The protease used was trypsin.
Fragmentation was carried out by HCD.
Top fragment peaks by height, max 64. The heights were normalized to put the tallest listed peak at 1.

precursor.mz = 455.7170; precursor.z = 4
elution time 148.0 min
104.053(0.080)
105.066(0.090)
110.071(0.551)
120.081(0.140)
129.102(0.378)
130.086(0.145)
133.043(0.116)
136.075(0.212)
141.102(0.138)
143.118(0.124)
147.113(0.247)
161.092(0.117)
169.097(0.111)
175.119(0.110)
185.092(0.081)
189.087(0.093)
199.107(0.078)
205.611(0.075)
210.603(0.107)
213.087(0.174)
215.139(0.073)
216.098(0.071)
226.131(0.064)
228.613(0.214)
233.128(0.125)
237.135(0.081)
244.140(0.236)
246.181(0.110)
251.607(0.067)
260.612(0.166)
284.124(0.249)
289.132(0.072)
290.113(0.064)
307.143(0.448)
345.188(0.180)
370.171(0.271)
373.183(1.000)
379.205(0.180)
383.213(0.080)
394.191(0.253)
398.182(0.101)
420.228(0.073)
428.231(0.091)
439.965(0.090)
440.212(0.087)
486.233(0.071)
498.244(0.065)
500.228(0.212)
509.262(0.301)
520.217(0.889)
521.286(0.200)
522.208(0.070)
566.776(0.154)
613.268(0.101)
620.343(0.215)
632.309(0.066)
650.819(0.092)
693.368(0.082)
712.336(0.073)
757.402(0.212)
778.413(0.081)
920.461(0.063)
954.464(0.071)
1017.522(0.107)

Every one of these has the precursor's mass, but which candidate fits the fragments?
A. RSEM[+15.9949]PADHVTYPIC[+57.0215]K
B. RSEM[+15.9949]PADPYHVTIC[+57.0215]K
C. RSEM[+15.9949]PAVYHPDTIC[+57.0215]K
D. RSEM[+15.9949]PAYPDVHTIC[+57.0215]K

B, RSEM[+15.9949]PADPYHVTIC[+57.0215]K.

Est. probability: 99%
Identified fragments: b3+ (373.183) | b4+ (520.217) | Imm-H (110.071) | y2+ (307.143) | y1-H2O+ (129.102) | y8++ (509.262) | int(PAD) (284.124) | y1+ (147.113) | b2+ (244.140) | y5+ (620.343) | y6+ (757.402) | Imm-Y (136.075) | y6++ (379.205) | a3+ (345.188) | int(DP) (213.087) | b4++ (260.612) | y9++ (566.776) | y1-NH3+ (130.086) | int(PA-CO) (141.102) | Imm-C(cam) (133.043) | int(PA) (169.097) | y8+ (1017.522) | int(PYH) (398.182) | y11++ (650.819) | int(HV) (237.135) | int(DP-CO) (185.092) | Imm-M (104.053) | int(TI) (215.139) | y3+ (420.228) | y2-H2O+ (289.132) | b4-H2O++ (251.607) | y2-NH3+ (290.113) | b2-H2O+ (226.131) | y7+ (920.461)